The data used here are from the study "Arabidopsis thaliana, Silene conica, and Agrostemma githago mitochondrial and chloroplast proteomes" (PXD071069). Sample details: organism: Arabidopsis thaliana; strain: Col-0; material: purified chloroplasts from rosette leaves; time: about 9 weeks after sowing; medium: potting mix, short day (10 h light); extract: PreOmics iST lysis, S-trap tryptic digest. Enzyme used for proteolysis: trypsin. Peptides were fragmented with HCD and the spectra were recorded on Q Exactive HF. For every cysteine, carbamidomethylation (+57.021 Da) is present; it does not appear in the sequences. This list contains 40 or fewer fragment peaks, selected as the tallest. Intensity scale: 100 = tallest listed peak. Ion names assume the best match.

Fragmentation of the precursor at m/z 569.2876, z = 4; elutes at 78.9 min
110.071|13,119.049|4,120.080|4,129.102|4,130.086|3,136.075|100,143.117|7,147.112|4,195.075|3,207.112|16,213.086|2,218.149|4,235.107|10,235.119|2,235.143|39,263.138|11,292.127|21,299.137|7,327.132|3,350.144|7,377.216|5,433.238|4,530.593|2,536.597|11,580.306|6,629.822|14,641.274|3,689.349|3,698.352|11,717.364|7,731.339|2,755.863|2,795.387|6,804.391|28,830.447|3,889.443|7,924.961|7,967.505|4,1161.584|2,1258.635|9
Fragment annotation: 136.075 Imm-Y, 235.143 a2, 804.391 y14^2, 292.127 int(YAG), 207.112 int(YA-CO), 629.822 y11^2, 110.071 Imm-H, 698.352 y12^2, 263.138 b2, 536.597 y14^3, 235.107 int(YA), 1258.635 y11, 299.137 int(YY-CO), 889.443 y16^2, 717.364 y6, 350.144 int(PDH), 924.961 y17^2, 580.306 y5, 795.387 y14-H2O^2, 433.238 y4, 147.112 y1, 129.102 y1-H2O, 120.080 Imm-F, 967.505 y8, 218.149 y2, 689.349 y12-H2O^2, 327.132 int(YY), 130.086 y1-NH3, 641.274 int(PDHPGH), 830.447 y7, 755.863 y13^2, 235.119 int(HP), 1161.584 y10, 213.086 int(PD)
Candidate sequences:
- VYYAGLPDHPGHHLHFSQAK 99%
Modifications: none | Formula: C106H148N30O27 | Theoretical neutral mass: 2273.1130 Da | Precursor mass error: +3.6 ppm | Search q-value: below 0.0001 | Residues the ladder does not order: V1-Y2, G5-L6, G11-H12, S17-Q18